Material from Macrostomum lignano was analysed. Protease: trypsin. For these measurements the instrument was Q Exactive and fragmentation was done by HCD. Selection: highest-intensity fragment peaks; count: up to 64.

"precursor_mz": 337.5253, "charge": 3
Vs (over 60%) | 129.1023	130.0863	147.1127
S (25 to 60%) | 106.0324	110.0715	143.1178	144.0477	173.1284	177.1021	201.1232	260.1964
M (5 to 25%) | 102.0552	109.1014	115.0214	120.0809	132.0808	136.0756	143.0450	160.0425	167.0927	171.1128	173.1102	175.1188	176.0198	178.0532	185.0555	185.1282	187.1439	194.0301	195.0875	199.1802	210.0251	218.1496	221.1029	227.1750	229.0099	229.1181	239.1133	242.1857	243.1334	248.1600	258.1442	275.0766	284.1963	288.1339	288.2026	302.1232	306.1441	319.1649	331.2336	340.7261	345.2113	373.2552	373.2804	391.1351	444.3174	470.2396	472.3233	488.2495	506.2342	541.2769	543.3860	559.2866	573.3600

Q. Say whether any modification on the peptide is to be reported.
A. None to report.

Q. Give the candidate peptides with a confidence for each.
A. DNTHVALLK
Posterior probability: 0.99

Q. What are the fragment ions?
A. 147.1127 [y1]; 260.1964 [y2]; 373.2804 [y3]; 187.1439 [y3^2+]; 444.3174 [y4]; 543.3860 [y5]; 340.7261 [y6^2+]; 129.1023 [y1-H2O]; 130.0863 [y1-NH3]; 242.1857 [y2-H2O]; 284.1963 [int VAL]; 110.0715 [H immonium]

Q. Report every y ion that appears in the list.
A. y1, y2, y3, y4, y5 and y6.

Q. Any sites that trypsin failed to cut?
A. None.

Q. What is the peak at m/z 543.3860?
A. What appears at m/z 543.3860 is y5, namely the last 5 residues (VALLK), charge 1+.